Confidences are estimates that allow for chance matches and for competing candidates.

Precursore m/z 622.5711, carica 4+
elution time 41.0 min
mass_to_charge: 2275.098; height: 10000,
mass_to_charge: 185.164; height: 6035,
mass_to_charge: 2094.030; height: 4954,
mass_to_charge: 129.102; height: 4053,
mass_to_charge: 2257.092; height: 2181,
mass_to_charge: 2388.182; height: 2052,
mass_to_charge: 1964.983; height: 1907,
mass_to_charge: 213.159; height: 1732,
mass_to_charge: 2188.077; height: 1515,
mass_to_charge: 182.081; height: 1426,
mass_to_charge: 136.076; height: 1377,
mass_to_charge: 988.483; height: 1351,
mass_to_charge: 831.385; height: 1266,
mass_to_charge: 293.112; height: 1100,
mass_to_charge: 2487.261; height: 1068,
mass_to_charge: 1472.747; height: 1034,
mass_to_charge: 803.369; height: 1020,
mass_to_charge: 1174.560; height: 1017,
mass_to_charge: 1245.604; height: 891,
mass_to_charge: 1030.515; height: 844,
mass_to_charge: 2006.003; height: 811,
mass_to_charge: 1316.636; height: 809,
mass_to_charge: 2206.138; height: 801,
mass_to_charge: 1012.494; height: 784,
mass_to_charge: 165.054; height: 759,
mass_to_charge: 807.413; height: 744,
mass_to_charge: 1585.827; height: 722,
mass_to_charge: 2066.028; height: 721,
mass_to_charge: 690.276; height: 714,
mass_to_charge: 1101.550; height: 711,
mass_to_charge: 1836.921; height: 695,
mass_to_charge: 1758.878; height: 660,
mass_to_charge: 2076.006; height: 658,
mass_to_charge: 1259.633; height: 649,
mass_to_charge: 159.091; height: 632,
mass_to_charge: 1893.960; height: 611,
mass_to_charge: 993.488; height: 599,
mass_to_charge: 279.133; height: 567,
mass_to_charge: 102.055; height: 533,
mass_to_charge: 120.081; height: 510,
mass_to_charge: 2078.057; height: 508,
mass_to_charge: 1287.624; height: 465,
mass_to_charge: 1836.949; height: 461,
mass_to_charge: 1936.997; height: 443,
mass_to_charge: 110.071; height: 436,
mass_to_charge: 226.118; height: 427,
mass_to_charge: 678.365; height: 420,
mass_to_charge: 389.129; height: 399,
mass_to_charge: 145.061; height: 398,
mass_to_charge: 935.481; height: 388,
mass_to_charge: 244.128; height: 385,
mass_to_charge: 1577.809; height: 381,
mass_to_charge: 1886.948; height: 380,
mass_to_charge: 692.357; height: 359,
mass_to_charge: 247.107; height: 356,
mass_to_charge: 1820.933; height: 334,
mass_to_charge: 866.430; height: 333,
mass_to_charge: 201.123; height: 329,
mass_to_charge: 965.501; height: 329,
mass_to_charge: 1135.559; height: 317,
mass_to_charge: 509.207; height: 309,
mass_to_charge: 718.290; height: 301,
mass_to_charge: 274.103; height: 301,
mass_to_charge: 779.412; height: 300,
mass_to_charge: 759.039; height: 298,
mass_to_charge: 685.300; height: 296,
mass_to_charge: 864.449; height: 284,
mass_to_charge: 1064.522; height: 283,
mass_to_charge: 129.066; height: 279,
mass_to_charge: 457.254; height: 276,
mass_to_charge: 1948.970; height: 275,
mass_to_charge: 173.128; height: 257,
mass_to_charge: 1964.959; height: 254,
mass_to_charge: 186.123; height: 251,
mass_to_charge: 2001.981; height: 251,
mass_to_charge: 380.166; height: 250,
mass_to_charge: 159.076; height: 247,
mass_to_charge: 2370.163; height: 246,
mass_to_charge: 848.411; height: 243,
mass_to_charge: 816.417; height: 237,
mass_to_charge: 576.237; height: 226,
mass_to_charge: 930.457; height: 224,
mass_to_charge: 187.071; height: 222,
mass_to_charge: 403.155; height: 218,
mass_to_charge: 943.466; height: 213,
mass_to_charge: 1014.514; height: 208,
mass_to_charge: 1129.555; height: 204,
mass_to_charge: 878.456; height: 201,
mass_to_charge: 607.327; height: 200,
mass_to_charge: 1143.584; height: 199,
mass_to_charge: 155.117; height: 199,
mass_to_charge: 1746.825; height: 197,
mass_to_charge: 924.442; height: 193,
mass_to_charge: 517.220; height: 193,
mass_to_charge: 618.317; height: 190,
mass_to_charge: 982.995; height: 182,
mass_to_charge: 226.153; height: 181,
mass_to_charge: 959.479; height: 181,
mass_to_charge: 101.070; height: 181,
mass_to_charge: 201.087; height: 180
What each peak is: 182.08 is y1 +Y; 576.24 is y5; 690.28 is y7 +GG; 803.37 is y8 +I; 988.48 is y10 +GK; 1174.56 is y11 +W; 1245.60 is y12 +A; 1316.64 is y13 +A; 779.41 is y15++ +IK; 1758.88 is y17 +SN; 2001.98 is y19 +DK; 2188.08 is y21 +GE; 2275.10 is y22 +S; 759.04 is y22+++; 2388.18 is y23 +L; 213.16 is b2 +VL; 816.42 is b8; 930.46 is b9 +N; 293.11 is y2-H2O; 935.48 is y18-NH3++; 2257.09 is y22-H2O; 1129.56 is y22-NH3++; 2370.16 is y23-H2O; 185.16 is a2; 618.32 is prec-NH3++++; 2487.26 is prec; 101.07 is internal GA-CO; 129.07 is internal GA; 145.06 is internal SG; 159.08 is internal GE-CO; 173.13 is internal LS-CO; 186.12 is internal GK; 187.07 is internal GE; 201.09 is internal AE; 201.12 is internal LS; 244.13 is internal DK; 274.10 is internal SGE; 389.13 is internal SGED; 457.25 is internal KAAW; 102.06 is E immonium; 110.07 is H immonium; 136.08 is Y immonium; 159.09 is W immonium
Assignment: VLSGEDKSNIKAAWGKIGGHGAEY - 0.99
PTMs: none
Explained intensity: 55%
Observed mass: 2486.255 Da

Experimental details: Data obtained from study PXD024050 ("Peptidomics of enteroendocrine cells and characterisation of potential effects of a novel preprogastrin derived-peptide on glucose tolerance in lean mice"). The sample is from Mus musculus. Was there a digestion step? No, the peptides were measured without protease treatment. Source instrument: Q Exactive.